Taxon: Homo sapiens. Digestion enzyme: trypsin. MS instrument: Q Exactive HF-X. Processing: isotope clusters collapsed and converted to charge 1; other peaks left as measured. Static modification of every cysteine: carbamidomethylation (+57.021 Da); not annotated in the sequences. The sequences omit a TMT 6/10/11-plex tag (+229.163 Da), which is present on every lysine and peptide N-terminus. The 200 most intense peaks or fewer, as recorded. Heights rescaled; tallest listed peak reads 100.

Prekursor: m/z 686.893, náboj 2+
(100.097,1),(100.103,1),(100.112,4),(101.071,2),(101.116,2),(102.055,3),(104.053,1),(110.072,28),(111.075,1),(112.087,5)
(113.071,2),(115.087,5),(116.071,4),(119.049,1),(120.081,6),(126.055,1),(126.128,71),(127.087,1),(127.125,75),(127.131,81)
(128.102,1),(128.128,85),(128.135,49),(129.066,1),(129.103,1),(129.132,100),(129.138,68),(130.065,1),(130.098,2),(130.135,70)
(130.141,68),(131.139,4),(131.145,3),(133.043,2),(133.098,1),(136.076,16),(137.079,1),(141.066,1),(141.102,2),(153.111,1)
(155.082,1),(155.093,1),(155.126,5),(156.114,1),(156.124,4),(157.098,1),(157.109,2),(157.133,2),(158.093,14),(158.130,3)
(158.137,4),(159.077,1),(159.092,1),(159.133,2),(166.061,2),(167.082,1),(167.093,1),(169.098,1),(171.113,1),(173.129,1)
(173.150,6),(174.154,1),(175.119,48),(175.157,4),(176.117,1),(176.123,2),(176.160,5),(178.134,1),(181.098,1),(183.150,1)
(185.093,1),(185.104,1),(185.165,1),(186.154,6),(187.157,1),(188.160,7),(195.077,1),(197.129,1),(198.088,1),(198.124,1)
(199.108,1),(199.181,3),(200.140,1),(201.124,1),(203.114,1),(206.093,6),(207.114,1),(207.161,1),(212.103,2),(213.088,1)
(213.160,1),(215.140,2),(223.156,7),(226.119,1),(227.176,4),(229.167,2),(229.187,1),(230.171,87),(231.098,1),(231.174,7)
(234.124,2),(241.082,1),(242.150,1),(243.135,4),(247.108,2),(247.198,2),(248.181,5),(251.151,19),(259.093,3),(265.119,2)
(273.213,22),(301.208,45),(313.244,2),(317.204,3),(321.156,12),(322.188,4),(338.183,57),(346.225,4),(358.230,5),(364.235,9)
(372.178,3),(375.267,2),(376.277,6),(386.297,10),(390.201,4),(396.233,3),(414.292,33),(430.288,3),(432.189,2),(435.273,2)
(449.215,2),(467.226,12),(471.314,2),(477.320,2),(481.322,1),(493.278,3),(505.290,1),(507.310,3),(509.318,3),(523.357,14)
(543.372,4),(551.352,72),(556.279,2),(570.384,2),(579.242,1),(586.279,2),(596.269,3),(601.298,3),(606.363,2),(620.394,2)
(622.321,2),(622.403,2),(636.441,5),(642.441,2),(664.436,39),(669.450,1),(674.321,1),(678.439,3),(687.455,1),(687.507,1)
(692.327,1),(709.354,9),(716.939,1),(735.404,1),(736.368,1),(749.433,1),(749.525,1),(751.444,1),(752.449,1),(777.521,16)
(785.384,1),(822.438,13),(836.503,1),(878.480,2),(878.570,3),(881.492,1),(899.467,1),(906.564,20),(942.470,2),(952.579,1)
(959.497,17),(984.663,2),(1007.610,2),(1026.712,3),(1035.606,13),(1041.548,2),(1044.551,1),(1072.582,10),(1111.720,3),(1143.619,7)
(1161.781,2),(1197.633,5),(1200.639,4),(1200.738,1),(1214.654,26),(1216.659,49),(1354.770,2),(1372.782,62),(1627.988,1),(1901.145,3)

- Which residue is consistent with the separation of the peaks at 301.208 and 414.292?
  Gap 113.084: leucine or isoleucine (L/I), residue mass 113.084.

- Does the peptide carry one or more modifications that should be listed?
  Modifications to report: none.

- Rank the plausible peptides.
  {"ALHLLEEYR": "secure, 99%"}

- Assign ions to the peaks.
  175.119 [y1+], 338.183 [y2+], 467.226 [y3+], 596.269 [y4+], 709.354 [y5+], 822.438 [y6+], 959.497 [y7+], 1072.582 [y8+], 301.208 [b1+], 414.292 [b2+], 551.352 [b3+], 664.436 [b4+], 777.521 [b5+], 906.564 [b6+], 1035.606 [b7+], 157.109 [y1-H2O+], 158.093 [y1-NH3+], 321.156 [y2-NH3+], 449.215 [y3-H2O+], 579.242 [y4-NH3+], 692.327 [y5-NH3+], 942.470 [y7-NH3+], 273.213 [a1+], 386.297 [a2+], 523.357 [a3+], 636.441 [a4+], 749.525 [a5+], 878.570 [a6+], 1007.610 [a7+], 1372.782 [precursor+], 199.181 [int LL-CO], 215.140 [int LE-CO], 223.156 [int LH-CO], 227.176 [int LL], 231.098 [int EE-CO], 241.082 [int EE-H2O], 243.135 [int LE], 251.151 [int LH], 259.093 [int EE], 364.235 [int LHL], 372.178 [int LEE], 477.320 [int LHLL], 493.278 [int HLLE], 102.055 [imm E], 110.072 [imm H], 112.087 [imm R-NH3], 136.076 [imm Y], 230.171 [tag ion], 126.128 [reporter], 127.125 [reporter], 127.131 [reporter], 128.128 [reporter], 128.135 [reporter], 129.132 [reporter], 129.138 [reporter], 130.135 [reporter], 130.141 [reporter], 131.139 [reporter], 131.145 [reporter], 111.075 [imm H M+1], 137.079 [imm Y M+1], 176.123 [y1+ M+1], 231.174 [tag ion M+1]

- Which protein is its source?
  Disks large homolog 1 (DLG1, Q12959), residues 11 to 19.

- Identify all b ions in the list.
  b1, b2, b3, b4, b5, b6 and b7.

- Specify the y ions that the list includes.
  y1, y2, y3, y4, y5, y6, y7 and y8.

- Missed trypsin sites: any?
  Zero.